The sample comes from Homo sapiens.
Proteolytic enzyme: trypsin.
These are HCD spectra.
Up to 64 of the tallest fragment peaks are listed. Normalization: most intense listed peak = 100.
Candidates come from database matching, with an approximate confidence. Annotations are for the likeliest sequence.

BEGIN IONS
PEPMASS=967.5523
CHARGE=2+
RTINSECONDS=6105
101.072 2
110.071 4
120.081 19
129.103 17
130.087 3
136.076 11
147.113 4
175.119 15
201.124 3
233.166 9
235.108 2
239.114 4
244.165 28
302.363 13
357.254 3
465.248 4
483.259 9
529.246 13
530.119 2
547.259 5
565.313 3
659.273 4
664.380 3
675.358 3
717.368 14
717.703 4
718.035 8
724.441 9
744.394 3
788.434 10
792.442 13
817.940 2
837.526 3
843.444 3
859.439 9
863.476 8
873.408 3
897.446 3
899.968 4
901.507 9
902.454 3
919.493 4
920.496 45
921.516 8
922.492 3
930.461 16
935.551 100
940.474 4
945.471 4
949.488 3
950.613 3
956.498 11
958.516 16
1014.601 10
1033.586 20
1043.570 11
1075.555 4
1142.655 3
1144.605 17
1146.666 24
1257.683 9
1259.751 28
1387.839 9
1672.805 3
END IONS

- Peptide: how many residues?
  20 residues.

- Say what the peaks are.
  imm. Y 136.076, y1 175.119, b6-CH4SO 483.259, b6-H2O 529.246, b6 547.259, y5 565.313, y6 664.380, b7 675.358, b8-CH4SO 724.441, b8 788.434, y8 792.442, b9-CH4SO 837.526, y9 863.476, b9 901.507, y10 920.496, prec-CH4SO++ 935.551, b10-CH4SO 950.613, b10 1014.601, y11 1033.586, b12 1142.655, y12 1146.666, y13 1259.751, y14 1387.839

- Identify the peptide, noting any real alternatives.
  {"GM(ox)GTALKLLLGAGAVAYGVR": "99%"}

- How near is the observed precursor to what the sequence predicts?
  Expected m/z 967.5482; deviation +4.2 ppm.

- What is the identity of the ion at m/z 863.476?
  m/z 863.476 corresponds to y9, i.e. the last 9 residues (AGAVAYGVR), charge 1+.

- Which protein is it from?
  Prohibitin-2 (PHB2, Q99623), residues 18 to 37.